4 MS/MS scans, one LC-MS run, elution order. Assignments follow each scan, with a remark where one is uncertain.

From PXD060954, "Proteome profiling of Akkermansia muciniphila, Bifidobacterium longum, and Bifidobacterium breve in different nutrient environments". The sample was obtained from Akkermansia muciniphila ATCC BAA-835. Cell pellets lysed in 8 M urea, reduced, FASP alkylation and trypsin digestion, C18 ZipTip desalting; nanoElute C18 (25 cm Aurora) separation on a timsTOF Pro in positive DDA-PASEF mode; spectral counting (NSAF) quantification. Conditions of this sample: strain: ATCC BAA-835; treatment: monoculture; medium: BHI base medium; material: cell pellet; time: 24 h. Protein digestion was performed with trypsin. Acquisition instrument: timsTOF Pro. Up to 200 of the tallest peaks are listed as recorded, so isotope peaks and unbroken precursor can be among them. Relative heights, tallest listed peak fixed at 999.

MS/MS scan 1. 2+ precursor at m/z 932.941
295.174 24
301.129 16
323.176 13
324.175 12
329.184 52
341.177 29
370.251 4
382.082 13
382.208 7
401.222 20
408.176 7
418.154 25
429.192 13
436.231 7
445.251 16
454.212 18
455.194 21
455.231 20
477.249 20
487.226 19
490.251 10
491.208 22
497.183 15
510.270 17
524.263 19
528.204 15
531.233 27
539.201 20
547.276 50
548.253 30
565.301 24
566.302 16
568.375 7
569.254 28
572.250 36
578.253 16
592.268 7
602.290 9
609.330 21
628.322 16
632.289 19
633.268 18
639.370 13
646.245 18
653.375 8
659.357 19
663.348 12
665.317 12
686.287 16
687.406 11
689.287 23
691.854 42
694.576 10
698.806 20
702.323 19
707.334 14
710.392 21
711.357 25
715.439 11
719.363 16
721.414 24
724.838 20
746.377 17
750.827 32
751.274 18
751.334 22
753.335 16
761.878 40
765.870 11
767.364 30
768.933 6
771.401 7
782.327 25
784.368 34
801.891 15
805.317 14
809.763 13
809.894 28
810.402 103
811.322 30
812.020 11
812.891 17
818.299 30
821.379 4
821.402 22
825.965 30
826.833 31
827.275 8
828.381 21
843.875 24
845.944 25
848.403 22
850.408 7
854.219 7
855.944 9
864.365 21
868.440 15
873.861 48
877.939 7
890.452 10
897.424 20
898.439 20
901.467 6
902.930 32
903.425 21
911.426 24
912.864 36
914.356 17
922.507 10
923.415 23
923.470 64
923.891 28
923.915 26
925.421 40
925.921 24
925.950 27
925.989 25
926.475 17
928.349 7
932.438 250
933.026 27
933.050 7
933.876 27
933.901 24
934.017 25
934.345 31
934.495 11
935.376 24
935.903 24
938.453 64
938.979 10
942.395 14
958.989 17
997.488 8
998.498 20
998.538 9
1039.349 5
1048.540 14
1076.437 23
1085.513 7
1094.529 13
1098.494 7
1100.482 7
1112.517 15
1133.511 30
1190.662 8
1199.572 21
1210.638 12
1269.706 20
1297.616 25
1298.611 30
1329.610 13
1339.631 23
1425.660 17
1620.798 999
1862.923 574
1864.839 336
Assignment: unassigned
Precursor neutral mass: 1863.867 Da

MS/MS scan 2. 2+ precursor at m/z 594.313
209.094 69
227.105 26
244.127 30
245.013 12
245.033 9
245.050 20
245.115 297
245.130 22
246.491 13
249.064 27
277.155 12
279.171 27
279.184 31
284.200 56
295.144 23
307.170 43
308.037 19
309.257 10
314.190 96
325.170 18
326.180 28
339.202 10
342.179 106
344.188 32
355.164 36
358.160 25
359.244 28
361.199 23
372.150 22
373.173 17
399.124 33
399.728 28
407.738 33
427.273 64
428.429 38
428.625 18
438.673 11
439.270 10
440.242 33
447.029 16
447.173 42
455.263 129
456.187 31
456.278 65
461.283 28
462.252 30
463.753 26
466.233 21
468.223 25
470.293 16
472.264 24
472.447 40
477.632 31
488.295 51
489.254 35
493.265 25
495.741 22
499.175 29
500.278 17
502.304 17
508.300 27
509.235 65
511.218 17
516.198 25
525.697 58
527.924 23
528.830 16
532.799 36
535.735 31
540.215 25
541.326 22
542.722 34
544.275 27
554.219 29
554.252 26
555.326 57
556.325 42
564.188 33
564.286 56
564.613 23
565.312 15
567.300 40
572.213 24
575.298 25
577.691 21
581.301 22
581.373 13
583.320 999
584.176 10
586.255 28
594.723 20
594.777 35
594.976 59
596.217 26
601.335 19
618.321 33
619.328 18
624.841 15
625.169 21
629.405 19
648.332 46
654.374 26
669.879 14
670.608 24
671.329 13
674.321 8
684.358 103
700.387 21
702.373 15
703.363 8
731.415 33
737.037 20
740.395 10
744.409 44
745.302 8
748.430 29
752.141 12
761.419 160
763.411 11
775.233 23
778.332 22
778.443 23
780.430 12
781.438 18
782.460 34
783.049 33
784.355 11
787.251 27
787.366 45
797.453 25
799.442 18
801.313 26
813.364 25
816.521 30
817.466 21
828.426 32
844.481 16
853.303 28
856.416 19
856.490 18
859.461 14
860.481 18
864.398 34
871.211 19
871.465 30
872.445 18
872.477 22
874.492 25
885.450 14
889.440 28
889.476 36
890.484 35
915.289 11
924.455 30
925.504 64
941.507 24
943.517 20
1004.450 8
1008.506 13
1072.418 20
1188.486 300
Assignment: no peptide assigned
Precursor neutral mass: 1186.611 Da

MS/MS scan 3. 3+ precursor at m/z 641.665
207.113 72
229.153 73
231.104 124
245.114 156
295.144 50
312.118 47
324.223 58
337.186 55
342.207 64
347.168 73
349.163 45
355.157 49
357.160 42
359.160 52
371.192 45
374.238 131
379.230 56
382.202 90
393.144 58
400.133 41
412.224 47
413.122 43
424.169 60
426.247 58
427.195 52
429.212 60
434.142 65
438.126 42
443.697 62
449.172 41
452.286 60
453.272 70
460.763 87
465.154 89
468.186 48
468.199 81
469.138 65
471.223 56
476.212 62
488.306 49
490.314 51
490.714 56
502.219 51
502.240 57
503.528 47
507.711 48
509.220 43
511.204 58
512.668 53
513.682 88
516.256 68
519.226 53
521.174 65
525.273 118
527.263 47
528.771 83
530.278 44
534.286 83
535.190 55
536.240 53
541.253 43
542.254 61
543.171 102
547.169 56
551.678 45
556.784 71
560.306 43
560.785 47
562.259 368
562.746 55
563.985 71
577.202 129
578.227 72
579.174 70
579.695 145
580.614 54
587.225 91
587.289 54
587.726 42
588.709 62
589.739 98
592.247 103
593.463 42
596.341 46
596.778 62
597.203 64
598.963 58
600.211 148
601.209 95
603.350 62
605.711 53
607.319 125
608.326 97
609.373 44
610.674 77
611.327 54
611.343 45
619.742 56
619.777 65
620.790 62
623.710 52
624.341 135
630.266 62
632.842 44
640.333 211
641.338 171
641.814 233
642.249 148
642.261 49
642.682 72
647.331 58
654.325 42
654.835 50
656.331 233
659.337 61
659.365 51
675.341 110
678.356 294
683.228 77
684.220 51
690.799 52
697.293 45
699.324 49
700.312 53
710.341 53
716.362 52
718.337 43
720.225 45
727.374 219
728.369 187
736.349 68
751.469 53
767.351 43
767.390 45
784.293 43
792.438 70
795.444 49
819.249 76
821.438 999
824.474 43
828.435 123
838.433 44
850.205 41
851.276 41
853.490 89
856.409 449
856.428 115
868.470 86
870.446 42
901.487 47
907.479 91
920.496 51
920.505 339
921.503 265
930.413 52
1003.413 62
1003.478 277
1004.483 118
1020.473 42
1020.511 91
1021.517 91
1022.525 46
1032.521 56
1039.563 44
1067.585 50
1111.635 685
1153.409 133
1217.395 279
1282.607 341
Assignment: no reliable match
Precursor neutral mass: 1921.973 Da

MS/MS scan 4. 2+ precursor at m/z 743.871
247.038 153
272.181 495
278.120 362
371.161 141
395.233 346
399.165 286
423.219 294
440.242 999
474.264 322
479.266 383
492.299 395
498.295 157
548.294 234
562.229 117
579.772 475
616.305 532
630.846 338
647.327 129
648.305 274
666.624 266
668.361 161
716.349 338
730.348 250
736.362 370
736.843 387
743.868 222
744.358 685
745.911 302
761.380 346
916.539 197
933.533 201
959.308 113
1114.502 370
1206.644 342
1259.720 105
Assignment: no peptide assigned
Precursor neutral mass: 1485.727 Da